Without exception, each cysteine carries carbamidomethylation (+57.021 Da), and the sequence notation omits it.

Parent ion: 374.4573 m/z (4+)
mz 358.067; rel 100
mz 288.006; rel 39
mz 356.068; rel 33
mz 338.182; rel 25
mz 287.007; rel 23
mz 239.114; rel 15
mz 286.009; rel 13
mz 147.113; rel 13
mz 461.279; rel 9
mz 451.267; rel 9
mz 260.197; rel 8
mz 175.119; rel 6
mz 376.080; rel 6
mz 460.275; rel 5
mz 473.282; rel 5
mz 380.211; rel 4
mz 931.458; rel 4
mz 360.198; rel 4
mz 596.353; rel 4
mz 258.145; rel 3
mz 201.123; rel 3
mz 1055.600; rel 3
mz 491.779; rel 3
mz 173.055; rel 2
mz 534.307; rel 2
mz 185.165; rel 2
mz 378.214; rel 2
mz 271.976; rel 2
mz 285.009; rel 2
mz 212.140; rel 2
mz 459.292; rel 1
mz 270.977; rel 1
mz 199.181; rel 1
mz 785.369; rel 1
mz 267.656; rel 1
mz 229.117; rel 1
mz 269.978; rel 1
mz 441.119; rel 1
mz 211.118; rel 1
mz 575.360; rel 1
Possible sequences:
- THVLLGDYHQALK (near certain, 99%)
Modifications: none; Precursor mass error: +0.7 ppm; Intensity explained: 23%; Bonds covered: 9 of 12; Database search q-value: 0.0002; Protein match: Eukaryotic translation initiation factor 3 subunit L (eif-3.L, Q95QW0); Neutral mass: 1493.800 Da
Fragment assignments: 147.113 -> y1+ | 211.118 -> a2+ | 239.114 -> b2+ | 260.197 -> y2+ | 338.182 -> b3+ | 380.211 -> y6++ | 451.267 -> b4+ | 459.292 -> y4+ | 596.353 -> y5+ | 931.458 -> y8+

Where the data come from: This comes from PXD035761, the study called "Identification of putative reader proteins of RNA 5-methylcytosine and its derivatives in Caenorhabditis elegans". Species: Caenorhabditis elegans. Conditions of this sample: material: whole worm lysate, RNA bait pulldown; time: gravid adult; medium: NGM plates with E. coli HB101. The proteins were cleaved with trypsin. For these measurements the instrument was Q Exactive. Fragment m/z values are singly charged equivalents where a charge could be assigned, and as recorded otherwise.